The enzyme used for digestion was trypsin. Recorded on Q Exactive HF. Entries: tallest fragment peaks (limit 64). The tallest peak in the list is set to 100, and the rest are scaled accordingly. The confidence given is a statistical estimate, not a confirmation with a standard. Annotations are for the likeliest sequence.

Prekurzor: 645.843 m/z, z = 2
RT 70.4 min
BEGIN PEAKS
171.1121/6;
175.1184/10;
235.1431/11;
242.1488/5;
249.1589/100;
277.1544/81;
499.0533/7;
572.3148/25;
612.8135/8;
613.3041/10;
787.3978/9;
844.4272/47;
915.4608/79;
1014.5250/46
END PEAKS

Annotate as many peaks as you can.
171.1121 int. VA, 175.1184 y1, 249.1589 a2, 277.1544 b2, 572.3148 y5, 787.3978 y7, 844.4272 y8, 915.4608 y9, 1014.5250 y10

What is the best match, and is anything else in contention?
  LYVAGNTPNSVR, probability 99%